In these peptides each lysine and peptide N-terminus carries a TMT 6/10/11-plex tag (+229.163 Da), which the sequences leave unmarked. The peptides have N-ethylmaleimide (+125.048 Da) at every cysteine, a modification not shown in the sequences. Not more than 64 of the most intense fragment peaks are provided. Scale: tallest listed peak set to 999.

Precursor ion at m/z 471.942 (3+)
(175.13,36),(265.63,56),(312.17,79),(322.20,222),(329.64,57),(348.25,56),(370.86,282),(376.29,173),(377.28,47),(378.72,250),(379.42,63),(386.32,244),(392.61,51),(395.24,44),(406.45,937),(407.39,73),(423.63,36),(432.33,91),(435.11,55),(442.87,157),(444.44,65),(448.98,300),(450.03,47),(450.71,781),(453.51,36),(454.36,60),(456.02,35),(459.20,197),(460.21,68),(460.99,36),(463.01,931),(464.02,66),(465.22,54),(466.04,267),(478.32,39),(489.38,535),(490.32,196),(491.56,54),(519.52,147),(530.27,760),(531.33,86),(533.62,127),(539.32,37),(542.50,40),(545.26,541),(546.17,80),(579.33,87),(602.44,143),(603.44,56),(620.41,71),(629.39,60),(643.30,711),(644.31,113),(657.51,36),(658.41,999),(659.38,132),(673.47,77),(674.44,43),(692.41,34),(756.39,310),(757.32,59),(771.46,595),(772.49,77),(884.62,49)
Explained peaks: 175.13 is y1, 312.17 is y2, 459.20 is y3, 530.27 is y4, 265.63 is y4^2+, 643.30 is y5, 322.20 is y5^2+, 756.39 is y6, 378.72 is y6^2+, 432.33 is b2, 545.26 is b3, 658.41 is b4, 771.46 is b5, 386.32 is b5^2+, 884.62 is b6, 442.87 is b6^2+, 478.32 is b7^2+, 620.41 is b9^2+, 466.04 is p-18^3+, 460.21 is y3 isotope, 531.33 is y4 isotope, 546.17 is b3 isotope, 644.31 is y5 isotope, 659.38 is b4 isotope, 757.32 is y6 isotope, 772.49 is b5 isotope
Sequences that fit:
#1 SDIIILAM(ox)HR (high, 99%)
Elemental formula: C59[13C]4H109N16[15N]O17S
Calculated mass: 1412.8013 Da
Matched intensity: 51%
Bond coverage: 8 of 9
From protein: Metalloreductase STEAP4 (Steap4, Q923B6)
Location: 74-83
Order taken from the database: S1-D2

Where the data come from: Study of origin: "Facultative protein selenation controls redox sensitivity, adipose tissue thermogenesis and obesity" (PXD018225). Source organism: Mus musculus. The sample was digested using trypsin. Mass spectrometer: LTQ Orbitrap Velos. Fragmentation method: CID. Fragment tolerance: 0.5 m/z.